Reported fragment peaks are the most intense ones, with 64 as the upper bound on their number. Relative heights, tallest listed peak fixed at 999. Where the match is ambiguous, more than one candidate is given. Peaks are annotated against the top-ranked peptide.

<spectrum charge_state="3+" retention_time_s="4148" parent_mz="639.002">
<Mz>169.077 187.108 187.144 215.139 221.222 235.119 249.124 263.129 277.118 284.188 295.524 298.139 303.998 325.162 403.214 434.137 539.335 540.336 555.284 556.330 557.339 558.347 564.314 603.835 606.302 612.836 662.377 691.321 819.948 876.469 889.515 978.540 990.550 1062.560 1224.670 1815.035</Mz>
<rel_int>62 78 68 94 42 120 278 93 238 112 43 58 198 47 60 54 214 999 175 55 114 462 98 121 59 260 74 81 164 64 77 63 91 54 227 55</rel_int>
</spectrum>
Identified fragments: 889.515 is y9, 990.550 is y10, 564.314 is y11 2+, 1224.670 is y12, 612.836 is y12 2+, 662.377 is y13 2+, 819.948 is y16 2+, 277.118 is b2, 691.321 is b6, 603.835 is y12-H2O 2+, 249.124 is a2
Putative IDs:
1. FEESVVPHTGSLSVTGLR - very likely
Modifications: none | Share of listed intensity explained: 33% | Protein: Protein disulfide-isomerase (pdia8, Q6DEI4) | Protein's organism: Danio rerio | Residues whose order the peaks leave open: F1-E2, E3-V5, G10-R18

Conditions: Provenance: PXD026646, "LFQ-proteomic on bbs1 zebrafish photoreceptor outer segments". Taxon: Danio rerio. Enzymatic digestion was performed using trypsin. MS/MS on Q Exactive HF, fragmentation by HCD.